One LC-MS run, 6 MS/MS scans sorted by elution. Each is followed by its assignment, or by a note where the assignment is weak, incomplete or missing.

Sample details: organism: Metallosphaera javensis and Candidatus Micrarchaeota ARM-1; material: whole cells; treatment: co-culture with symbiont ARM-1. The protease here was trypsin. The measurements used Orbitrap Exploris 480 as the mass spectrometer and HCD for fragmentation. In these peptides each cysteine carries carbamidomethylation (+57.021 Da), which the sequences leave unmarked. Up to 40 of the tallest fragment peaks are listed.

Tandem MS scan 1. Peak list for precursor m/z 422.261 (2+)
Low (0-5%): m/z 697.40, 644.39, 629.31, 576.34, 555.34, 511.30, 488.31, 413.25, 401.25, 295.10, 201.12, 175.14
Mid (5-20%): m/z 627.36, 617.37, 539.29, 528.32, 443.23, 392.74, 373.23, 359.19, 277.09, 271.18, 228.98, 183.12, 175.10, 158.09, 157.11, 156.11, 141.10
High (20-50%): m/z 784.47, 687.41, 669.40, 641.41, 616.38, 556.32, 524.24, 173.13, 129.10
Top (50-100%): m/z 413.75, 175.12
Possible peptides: {"RAGASLLR": "95%"}
Modifications: none
Cleavages seen: 6 of 7
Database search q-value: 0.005
Labelled peaks:
175.12: y1
488.31: y4
616.38: y6
687.41: y7
443.23: b5
556.32: b6
669.40: b7
157.11: y1-H2O
158.09: y1-NH3
271.18: y2-NH3
539.29: b6-NH3
528.32: a6
641.41: a7
413.25: parent-H2O++
413.75: parent-NH3++
173.13: int SL-CO
201.12: int SL

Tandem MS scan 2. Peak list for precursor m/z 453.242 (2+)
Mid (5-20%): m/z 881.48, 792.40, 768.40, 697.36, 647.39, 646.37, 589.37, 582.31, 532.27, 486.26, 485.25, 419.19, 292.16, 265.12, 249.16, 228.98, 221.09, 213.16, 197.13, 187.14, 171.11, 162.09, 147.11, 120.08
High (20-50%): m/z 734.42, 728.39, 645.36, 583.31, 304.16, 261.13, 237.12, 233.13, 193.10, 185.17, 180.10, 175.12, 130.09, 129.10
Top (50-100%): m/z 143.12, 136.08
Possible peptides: {"IM[Oxidation]ILDER": "95%"}
Modifications: oxidation on M2
Cleavages seen: 6 of 6
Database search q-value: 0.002
Labelled peaks:
175.12: y1
304.16: y2
419.19: y3
532.27: y4
645.36: y5
792.40: y6
261.13: b2
728.39: y6-CH4SO
197.13: b2-CH4SO
233.13: a2

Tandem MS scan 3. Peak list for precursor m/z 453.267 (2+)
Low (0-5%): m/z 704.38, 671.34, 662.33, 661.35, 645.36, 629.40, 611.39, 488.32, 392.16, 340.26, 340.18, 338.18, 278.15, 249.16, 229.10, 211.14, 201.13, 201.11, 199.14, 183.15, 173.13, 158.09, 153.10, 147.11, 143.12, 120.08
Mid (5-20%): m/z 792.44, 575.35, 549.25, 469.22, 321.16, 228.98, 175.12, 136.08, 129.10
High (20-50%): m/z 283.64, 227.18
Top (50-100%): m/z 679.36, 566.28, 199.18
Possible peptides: {"LILPMYR": "95%"}
Modifications: none
Cleavages seen: 6 of 6
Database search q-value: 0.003
Labelled peaks:
175.12: y1
338.18: y2
469.22: y3
566.28: y4
283.64: y4++
679.36: y5
340.18: y5++
792.44: y6
227.18: b2
340.26: b3
158.09: y1-NH3
321.16: y2-NH3
549.25: y4-NH3
662.33: y5-NH3
199.18: a2
183.15: int LP-CO
201.11: int PM-CO
211.14: int LP
229.10: int PM
392.16: int PMY
136.08: immonium Y

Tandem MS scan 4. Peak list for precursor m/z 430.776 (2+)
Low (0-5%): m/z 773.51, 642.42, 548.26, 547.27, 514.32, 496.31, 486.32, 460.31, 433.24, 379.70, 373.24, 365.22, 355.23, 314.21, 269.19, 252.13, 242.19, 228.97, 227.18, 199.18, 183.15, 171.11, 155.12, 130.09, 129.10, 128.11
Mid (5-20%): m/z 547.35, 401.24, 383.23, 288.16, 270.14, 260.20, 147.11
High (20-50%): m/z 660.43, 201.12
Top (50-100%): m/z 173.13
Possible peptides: {"SLLSSILK": "90%"}
Modifications: none
Cleavages seen: 6 of 7
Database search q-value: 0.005
Labelled peaks:
147.11: y1
260.20: y2
460.31: y4
547.35: y5
660.43: y6
773.51: y7
201.12: b2
314.21: b3
401.24: b4
129.10: y1-H2O
130.09: y1-NH3
242.19: y2-H2O
642.42: y6-H2O
383.23: b4-H2O
173.13: a2
199.18: int LL-CO
227.18: int LL
270.14: int LSS-H2O
288.16: int LSS

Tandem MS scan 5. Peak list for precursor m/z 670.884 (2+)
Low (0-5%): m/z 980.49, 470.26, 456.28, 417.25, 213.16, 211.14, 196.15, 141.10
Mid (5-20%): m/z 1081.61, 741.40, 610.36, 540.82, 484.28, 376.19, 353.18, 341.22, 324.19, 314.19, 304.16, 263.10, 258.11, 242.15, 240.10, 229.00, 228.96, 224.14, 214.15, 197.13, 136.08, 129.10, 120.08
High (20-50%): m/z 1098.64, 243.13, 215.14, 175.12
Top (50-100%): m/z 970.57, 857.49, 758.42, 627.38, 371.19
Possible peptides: unidentified

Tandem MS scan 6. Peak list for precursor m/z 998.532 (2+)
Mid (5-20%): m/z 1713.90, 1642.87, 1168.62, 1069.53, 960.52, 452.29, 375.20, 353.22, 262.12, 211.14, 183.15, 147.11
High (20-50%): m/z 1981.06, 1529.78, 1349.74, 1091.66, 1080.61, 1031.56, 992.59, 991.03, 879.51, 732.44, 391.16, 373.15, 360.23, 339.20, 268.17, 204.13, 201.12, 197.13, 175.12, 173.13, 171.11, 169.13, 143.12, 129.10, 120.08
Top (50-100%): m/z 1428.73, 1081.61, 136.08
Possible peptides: unidentified